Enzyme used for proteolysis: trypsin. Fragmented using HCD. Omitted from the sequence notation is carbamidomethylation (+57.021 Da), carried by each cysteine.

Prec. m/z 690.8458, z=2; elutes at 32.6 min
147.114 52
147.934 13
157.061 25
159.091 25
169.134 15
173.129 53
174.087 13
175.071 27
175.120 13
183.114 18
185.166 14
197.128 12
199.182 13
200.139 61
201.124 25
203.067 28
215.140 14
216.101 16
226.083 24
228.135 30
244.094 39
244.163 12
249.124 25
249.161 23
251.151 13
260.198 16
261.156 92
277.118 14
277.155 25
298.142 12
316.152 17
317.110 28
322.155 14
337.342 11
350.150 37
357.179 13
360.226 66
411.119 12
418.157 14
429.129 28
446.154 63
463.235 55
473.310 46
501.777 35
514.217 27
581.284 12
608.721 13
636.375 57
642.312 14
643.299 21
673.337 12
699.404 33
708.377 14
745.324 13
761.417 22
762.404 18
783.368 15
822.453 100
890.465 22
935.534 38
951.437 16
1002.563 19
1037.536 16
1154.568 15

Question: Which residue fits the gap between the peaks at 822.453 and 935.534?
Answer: Here the gap is 113.081, a match for leucine or isoleucine (L/I) with its residue mass of 113.084.

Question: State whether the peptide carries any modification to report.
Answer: Modifications to report: none.

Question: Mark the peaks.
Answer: y1 +K at 147.114, y2 +N at 261.156, y3 +V at 360.226, y4 +I at 473.310, y5 +Y at 636.375, y6 +W at 822.453, y7 +I at 935.534, b2 +SD at 203.067, b3 +N at 317.110, b4 +E at 446.154, b6 +IW at 745.324, b4-NH3 at 429.129, a2 at 175.071, a4 at 418.157, internal NEI at 357.179, internal IWY at 463.235, W immonium at 159.091

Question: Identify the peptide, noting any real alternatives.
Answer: SDNEIWYIVNK (prob. 99%)

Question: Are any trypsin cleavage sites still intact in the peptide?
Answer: None present.

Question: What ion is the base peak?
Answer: m/z: 822.453 | Ion: y6 | Description: the last 6 residues (WYIVNK), charge 1+

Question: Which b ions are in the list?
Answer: b2, b3, b4 and b6.

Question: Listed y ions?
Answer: y1, y2, y3, y4, y5, y6 and y7.